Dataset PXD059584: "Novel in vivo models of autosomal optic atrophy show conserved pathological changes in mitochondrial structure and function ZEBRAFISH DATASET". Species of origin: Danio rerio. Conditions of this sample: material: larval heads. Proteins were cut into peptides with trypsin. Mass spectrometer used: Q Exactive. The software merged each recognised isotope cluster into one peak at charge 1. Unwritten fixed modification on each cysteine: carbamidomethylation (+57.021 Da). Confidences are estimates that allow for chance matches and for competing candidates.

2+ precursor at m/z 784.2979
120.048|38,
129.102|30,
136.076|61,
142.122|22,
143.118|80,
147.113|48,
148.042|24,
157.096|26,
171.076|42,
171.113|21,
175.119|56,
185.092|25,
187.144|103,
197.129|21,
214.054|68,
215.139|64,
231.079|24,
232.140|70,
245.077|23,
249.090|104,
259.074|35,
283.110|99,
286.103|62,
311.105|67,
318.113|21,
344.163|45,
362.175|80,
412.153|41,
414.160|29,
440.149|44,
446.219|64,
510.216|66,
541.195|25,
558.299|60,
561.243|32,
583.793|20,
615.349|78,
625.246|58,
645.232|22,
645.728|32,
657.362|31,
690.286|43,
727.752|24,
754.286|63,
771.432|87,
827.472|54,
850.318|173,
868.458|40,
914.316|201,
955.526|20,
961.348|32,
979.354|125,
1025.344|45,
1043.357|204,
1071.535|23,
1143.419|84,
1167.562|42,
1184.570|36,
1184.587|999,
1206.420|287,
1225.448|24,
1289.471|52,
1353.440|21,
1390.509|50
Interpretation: ITM[+15.9949]YECEDMM[+15.9949]GR (uncertain, 55%) / ITM[+15.9949]YECEDM[+15.9949]MGR (uncertain, 45%)
Protein match: Beta-crystallin A2 (cryba2a, Q6IQU2)
Species: Danio rerio
Ions assigned (first sequence): 136.076 is Imm-Y, 175.119 is y1, 187.144 is a2, 197.129 is b2-H2O, 215.139 is b2, 232.140 is y2, 344.163 is b3-H2O, 362.175 is b3, 412.153 is TM[+15.9949]Y internal, 440.149 is M[+15.9949]YE internal, 446.219 is y4-CH4SO, 510.216 is y4, 541.195 is TM[+15.9949]YE internal, 561.243 is y5-CH4SO, 625.246 is y5, 690.286 is y6-CH4SO, 727.752 is y11^2+, 754.286 is y6, 850.318 is y7-CH4SO, 914.316 is y7, 979.354 is y8-CH4SO, 1025.344 is y8-H2O, 1043.357 is y8, 1206.420 is y9, 1390.509 is y11-CH4SO